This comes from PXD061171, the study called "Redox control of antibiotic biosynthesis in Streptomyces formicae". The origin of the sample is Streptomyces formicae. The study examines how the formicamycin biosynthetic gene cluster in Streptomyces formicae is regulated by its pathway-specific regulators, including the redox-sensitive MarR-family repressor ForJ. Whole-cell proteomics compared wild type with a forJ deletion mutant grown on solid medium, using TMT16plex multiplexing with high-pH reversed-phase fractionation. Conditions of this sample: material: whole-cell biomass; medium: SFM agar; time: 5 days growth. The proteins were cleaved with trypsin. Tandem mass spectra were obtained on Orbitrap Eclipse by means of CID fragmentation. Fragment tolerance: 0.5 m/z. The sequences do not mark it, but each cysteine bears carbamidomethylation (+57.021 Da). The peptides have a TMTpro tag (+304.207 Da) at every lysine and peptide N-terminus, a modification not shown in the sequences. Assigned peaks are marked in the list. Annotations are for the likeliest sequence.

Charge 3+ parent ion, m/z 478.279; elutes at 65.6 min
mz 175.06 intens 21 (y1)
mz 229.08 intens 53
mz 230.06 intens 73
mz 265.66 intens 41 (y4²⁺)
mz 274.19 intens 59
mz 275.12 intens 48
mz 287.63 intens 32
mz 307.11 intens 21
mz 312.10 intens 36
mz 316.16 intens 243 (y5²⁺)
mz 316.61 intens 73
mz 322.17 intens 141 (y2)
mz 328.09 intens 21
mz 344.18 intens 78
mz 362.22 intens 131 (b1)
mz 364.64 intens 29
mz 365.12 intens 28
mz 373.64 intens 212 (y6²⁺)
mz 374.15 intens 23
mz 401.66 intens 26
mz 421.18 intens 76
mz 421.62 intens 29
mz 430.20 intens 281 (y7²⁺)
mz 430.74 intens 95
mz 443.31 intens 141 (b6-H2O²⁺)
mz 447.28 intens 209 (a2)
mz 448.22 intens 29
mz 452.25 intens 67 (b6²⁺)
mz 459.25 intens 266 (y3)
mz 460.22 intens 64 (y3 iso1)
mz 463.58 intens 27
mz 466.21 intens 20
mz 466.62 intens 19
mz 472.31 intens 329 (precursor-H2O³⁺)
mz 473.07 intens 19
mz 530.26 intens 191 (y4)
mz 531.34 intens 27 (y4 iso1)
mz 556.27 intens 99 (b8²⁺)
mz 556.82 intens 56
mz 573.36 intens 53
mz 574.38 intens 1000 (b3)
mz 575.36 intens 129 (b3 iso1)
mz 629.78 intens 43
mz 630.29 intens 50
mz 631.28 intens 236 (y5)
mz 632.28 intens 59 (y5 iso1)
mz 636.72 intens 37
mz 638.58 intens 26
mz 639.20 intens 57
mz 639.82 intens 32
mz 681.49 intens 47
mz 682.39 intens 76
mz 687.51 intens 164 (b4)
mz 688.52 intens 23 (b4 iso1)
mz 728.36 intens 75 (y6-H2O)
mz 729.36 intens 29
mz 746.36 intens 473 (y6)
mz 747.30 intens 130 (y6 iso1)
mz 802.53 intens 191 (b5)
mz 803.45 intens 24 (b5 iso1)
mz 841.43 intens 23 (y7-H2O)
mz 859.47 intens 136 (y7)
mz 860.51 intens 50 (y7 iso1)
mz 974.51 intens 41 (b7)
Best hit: GIVIDTAHFR (0.99)
PTMs: only the fixed ones | Chemical formula: C59[13C]7H106N16[15N]2O17 | Intensity explained: 79% | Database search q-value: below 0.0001 | Neutral mass: 1431.815 Da